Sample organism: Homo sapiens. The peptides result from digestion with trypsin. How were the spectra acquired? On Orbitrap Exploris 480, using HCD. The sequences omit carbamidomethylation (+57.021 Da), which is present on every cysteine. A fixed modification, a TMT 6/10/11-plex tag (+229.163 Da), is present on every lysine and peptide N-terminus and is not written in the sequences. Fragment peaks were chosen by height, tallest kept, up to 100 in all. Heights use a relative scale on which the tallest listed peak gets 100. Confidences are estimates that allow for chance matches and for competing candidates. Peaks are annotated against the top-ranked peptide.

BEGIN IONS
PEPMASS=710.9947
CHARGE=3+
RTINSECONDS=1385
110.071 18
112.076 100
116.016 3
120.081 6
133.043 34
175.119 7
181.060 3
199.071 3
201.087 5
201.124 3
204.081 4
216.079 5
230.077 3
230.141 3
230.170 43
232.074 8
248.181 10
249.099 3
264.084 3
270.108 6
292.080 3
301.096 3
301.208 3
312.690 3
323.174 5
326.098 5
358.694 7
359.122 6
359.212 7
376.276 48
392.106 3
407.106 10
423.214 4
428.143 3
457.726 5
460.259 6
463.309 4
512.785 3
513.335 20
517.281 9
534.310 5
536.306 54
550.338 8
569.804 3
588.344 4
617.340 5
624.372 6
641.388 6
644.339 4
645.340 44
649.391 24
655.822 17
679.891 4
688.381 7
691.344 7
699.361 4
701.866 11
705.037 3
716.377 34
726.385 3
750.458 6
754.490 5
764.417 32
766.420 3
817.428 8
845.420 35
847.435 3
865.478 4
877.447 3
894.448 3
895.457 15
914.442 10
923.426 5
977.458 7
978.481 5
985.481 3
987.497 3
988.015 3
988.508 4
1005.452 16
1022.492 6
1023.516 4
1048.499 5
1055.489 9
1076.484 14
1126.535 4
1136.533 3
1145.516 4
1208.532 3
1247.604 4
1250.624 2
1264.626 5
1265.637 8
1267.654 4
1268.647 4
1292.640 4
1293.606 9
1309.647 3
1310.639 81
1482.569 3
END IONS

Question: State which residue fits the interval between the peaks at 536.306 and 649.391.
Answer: The two peaks differ by 113.085; this matches leucine or isoleucine (L/I), residue mass 113.084.

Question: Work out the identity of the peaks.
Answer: 133.04 imm C(cam), 230.17 whole tag, 359.21 b1, 376.28 y1, 392.11 CAC internal, 407.11 CMD internal, 460.26 b2, 517.28 b3, 536.31 y2, 645.34 b4, 649.39 y3, 688.38 a5, 716.38 b5, 764.42 y4, 817.43 a6, 845.42 b6, 877.45 y5-H2O, 895.46 y5, 977.46 a7, 1005.45 b7, 1048.50 a8, 1055.49 y6, 1076.48 b8, 1126.54 y7

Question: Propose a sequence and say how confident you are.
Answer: {"ETGQAECACMDLCK": "very strong, 99%"}

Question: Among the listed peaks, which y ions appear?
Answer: y1, y2, y3, y4, y5, y6 and y7.

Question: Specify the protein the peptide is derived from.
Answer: Follistatin-related protein 5 (FSTL5, Q8N475), residues 81 to 94.

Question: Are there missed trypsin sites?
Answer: The peptide contains none.